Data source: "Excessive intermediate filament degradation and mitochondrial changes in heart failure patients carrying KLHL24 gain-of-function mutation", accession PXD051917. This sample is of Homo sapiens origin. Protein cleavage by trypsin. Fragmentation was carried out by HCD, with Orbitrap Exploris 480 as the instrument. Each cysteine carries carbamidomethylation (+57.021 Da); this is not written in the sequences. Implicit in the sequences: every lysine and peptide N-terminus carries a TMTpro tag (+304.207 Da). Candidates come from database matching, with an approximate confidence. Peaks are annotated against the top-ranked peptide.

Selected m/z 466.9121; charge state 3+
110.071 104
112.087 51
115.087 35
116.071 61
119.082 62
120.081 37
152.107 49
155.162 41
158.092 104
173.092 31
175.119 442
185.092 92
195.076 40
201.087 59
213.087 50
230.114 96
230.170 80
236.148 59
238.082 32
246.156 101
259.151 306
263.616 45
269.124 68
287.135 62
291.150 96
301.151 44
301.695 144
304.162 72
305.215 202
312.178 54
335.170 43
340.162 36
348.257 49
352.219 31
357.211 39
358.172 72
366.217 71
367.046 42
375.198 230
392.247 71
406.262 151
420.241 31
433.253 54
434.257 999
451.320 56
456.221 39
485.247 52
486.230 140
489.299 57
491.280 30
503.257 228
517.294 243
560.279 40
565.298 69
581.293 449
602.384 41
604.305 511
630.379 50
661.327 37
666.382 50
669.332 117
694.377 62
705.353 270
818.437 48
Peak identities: 175.12 y1; 304.16 y2; 375.20 y3; 503.26 y4; 604.31 y5; 705.35 y6; 818.44 y7; 434.26 b1; 581.29 b2; 694.38 b3; 158.09 y1-NH3; 287.14 y2-NH3; 358.17 y3-NH3; 485.25 y4-H2O; 486.23 y4-NH3; 517.29 b2-CH4SO; 630.38 b3-CH4SO; 406.26 a1; 666.38 a3; 173.09 int AE-CO; 201.09 int AE; 230.11 int TQ; 301.15 int TQA; 112.09 imm R-NH3; 305.22 whole tag
Ranked matches:
#1 EM(+15.99)LTTQAER (confidence 99%)
Modifications: oxidation on M2; Calculated monoisotopic mass: 1397.7145 Da; Matched intensity: 65%; Protein: Myosin regulatory light chain 2, ventricular/cardiac muscle isoform (MYL2, P10916); Species: Homo sapiens; Order not shown by the fragments: none